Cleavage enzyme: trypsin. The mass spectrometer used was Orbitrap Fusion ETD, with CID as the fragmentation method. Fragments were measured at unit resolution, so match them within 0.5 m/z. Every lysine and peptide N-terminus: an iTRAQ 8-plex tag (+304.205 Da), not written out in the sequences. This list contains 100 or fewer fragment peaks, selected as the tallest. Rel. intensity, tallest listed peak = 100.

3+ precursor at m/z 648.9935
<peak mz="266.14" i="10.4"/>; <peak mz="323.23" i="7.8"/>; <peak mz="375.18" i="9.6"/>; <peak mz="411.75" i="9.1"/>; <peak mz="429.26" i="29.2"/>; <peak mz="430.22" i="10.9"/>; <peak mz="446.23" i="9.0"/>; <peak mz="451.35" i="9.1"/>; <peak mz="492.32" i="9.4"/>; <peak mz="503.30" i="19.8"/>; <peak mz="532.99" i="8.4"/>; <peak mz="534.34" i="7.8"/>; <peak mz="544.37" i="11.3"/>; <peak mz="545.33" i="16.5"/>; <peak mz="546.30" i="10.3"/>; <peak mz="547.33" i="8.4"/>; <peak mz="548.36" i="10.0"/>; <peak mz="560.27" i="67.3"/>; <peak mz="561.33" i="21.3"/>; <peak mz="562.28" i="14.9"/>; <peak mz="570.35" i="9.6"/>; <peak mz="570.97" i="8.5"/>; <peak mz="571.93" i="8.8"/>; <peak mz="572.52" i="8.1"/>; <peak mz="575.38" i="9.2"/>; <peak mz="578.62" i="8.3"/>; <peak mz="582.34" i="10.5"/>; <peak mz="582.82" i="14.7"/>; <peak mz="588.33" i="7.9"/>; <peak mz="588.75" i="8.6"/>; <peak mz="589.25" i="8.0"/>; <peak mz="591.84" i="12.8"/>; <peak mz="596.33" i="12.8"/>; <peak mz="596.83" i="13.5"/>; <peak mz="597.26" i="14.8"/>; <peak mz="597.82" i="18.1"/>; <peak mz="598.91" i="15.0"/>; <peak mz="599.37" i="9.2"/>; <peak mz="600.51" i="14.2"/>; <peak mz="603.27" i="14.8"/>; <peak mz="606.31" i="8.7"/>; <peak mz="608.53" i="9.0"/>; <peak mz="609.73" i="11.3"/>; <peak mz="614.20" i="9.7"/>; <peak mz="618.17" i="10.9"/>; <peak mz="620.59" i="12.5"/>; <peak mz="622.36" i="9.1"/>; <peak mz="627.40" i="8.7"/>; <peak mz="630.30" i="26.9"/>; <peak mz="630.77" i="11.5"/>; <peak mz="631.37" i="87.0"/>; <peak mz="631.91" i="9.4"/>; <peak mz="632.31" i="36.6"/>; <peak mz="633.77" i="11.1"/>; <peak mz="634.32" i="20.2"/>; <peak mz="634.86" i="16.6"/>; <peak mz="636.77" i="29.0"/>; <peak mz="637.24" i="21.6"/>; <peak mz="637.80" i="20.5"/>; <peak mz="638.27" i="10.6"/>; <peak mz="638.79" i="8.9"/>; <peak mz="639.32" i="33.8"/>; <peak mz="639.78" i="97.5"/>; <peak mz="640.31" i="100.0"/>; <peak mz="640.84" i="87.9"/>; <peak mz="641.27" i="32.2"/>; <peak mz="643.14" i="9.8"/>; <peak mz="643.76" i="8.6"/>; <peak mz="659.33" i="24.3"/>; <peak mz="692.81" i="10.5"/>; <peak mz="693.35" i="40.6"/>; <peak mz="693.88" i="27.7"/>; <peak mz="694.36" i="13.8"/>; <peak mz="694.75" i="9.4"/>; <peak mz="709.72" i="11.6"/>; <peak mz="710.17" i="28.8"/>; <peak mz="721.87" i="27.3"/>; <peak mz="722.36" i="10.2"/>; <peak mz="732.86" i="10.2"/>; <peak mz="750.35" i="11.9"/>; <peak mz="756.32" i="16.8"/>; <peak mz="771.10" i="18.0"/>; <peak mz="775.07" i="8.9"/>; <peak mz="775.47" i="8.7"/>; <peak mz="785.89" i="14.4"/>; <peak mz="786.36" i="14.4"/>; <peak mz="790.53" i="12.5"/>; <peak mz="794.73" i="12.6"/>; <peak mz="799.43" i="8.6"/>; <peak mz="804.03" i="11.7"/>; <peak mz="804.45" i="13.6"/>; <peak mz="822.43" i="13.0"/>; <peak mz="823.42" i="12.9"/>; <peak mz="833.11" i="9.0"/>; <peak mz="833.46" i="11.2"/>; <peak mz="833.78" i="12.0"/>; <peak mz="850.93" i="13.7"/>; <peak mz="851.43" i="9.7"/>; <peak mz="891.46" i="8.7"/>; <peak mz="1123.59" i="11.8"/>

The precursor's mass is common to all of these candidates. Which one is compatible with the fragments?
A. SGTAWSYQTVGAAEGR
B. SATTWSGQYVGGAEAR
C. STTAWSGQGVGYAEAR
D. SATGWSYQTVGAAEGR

The answer is B, SATTWSGQYVGGAEAR.

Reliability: firm, 99%
Marked peaks: y3 (375.18); y8^2 (411.75); y4 (446.23); y5 (503.30); y6 (560.27); y6+i (561.33); y7 (659.33); b10^2 (693.35); b11^2 (721.87); b12^2 (750.35); b13^2 (785.89); y8 (822.43); b5-H2O (833.46); b5 (851.43); b8 (1123.59)